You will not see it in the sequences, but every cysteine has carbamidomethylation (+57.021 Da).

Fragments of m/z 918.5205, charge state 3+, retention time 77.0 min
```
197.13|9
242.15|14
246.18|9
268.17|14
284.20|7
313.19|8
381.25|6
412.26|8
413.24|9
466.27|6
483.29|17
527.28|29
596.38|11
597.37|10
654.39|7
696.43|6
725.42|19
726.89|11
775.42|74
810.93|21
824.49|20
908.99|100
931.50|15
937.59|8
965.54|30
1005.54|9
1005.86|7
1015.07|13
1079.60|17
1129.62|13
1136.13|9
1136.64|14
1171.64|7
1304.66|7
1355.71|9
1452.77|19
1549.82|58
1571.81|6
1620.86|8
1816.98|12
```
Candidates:
- AVLQALEVLPVAPPPEPRSLTAEEVK [almost certain, 99%]
Modified residues: none
Theoretical neutral mass: 2752.5375 Da
Error: +0.8 ppm
Bonds covered: 13 of 25
From protein: ATPase family AAA domain-containing protein 2 (ATAD2, Q6PL18)
Residues: 951-976
Neutral mass: 2752.540 Da
Labelled peaks:
```
197.13|9 = internal-PV
242.15|14 = internal-LQ
246.18|9 = y2+
268.17|14 = internal-PVA
284.20|7 = b3+
313.19|8 = internal-LQA
381.25|6 = internal-LPVA
412.26|8 = b4+
413.24|9 = internal-ALEV
466.27|6 = b5-NH3+
483.29|17 = b5+
527.28|29 = ?
596.38|11 = b6+
597.37|10 = ?
654.39|7 = ?
696.43|6 = ?
725.42|19 = b7+
726.89|11 = y13++
775.42|74 = y14++
810.93|21 = y15++
824.49|20 = b8+
908.99|100 = y17++
931.50|15 = ?
937.59|8 = ?
965.54|30 = y18++
1005.54|9 = ?
1005.86|7 = ?
1015.07|13 = y19++
1079.60|17 = y20++
1129.62|13 = y10+
1136.13|9 = y21++
1136.64|14 = y21++ isotope
1171.64|7 = y22++
1304.66|7 = ?
1355.71|9 = y12+
1452.77|19 = y13+
1549.82|58 = y14+
1571.81|6 = ?
1620.86|8 = y15+
1816.98|12 = y17+
```

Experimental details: The sample was taken from Homo sapiens. Sample details: strain: U2OS; treatment: hydroxyurea; time: 24 h; extract: His10-SUMO-2 conjugate purification (denaturing). Digestion was done with trypsin. Fragmentation was done with HCD.